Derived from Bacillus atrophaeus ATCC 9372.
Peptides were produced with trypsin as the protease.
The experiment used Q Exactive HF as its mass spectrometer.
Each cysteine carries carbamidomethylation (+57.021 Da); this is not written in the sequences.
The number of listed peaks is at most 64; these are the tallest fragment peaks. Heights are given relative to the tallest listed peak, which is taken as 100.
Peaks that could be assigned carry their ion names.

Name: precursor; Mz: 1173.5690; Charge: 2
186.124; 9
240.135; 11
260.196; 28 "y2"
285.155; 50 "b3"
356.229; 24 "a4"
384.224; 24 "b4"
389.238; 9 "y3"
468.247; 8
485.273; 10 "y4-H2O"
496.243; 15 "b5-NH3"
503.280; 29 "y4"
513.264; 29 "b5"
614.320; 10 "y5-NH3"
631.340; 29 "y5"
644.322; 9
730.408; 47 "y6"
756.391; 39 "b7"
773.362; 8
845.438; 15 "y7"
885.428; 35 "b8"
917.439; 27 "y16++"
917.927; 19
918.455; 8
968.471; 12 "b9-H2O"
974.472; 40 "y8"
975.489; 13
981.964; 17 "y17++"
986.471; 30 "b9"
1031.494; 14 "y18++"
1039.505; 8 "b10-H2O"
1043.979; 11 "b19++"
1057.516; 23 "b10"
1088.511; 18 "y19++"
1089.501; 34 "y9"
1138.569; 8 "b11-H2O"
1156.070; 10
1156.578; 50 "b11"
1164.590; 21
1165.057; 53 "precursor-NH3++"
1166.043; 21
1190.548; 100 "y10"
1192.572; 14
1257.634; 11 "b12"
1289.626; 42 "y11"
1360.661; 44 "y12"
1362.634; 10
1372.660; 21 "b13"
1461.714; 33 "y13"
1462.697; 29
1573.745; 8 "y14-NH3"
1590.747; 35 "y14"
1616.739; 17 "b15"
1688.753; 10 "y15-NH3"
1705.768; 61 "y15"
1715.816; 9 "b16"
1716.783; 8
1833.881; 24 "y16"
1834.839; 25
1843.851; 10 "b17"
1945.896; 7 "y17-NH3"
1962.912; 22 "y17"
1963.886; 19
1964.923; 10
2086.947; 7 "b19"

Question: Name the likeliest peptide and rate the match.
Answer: GLNVEKDETAVTDEDVQNELK
Posterior probability: 99%

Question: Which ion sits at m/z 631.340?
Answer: The ion y5 gives the peak at m/z 631.340; it corresponds to the last 5 residues (QNELK), charge 1+.

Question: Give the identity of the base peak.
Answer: The peak at m/z 1190.548 is y10: the last 10 residues (TDEDVQNELK), charge 1+.

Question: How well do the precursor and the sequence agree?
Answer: A theoretical m/z of 1173.5690 puts the error at 0.0 ppm.